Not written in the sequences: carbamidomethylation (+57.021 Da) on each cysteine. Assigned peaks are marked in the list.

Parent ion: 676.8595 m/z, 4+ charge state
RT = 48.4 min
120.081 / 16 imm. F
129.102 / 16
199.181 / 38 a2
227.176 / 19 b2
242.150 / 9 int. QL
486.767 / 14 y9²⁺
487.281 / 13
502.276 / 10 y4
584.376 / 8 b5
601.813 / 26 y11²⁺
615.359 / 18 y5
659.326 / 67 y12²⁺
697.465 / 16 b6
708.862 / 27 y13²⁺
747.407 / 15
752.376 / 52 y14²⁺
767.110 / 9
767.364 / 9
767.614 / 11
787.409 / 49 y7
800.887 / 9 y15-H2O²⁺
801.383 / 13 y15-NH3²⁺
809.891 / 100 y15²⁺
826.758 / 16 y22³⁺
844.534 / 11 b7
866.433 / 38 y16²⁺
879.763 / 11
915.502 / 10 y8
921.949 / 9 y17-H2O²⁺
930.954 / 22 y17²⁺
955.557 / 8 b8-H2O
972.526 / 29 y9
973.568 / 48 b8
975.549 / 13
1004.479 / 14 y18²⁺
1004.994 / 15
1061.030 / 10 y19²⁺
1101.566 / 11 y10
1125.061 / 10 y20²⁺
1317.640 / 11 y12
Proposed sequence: ILTKQLFEIDSVDTEGKGDIQQAR
Reliability: 0.99
Modifications: none; Molecular formula: C117H194N32O41; Cleavages seen: 17 of 23; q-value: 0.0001; Source protein: BAG family molecular chaperone regulator 5 (BAG5, Q9UL15)

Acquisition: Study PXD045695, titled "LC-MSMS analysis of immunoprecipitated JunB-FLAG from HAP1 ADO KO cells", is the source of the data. Organism(s): Homo sapiens. Flag-Trap immunoprecipitation of JUNB-FLAG, on-bead reduction (DTT), alkylation (chloroacetamide), overnight Arg-C digestion, C18 desalting; nanoLC (Ultimate 3000, EASY-spray) coupled to Orbitrap Eclipse, label-free DDA. Experimental condition: strain: HAP1; material: cells; genotype: ADO knockout, transfected with JUNB-FLAG plasmid; health: chronic myelogenous leukemia derived cell line; treatment: non-targeting control siRNA; dose: 25 nM siRNA; medium: IMDM; extract: JUNB-FLAG immunoprecipitation (Flag-Trap), Arg-C digest. Setup: Orbitrap Eclipse, HCD.